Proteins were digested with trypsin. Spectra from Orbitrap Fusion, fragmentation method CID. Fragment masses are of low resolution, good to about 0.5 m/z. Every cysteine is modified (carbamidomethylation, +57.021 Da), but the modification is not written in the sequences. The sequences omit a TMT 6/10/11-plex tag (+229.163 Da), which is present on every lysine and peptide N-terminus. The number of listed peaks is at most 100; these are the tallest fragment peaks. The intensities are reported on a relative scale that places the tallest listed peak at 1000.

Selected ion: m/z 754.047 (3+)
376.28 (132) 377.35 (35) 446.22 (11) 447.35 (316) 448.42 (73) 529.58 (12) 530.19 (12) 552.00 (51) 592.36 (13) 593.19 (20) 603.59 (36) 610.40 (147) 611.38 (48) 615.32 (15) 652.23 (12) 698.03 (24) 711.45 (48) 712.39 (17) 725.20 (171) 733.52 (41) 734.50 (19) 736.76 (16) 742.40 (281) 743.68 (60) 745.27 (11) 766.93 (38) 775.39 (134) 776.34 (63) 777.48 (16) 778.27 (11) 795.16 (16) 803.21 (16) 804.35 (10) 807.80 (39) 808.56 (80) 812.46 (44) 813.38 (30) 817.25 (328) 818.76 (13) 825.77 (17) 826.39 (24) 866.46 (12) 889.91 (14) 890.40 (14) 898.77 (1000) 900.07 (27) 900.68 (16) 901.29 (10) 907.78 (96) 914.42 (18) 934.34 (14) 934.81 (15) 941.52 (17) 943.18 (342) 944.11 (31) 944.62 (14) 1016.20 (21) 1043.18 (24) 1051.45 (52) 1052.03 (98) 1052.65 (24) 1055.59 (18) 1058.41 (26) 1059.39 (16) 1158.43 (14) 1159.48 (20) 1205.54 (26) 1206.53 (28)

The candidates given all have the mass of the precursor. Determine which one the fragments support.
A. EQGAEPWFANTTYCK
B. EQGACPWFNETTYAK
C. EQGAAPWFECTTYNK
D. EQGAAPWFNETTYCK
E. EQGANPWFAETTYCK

The answer is EQGACPWFNETTYAK, option B.

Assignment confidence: 99%
Labelled peaks: 898.77 -> b(13)-H2O²⁺; 943.18 -> b(14)²⁺; 817.25 -> b(12)-H2O²⁺; 447.35 -> y(2); 725.20 -> b(10)²⁺; 610.40 -> y(3); 775.39 -> b(5); 376.28 -> y(1); 907.78 -> b(13)²⁺; 448.42 -> y(2) isotope; 776.34 -> b(5) isotope; 743.68 -> y(10)²⁺; 711.45 -> y(4); 611.38 -> y(3) isotope; 812.46 -> y(5); 377.35 -> y(1) isotope; 1058.41 -> b(7); 1205.54 -> b(8); 1055.59 -> y(7); 712.39 -> y(4) isotope; 1059.39 -> b(7) isotope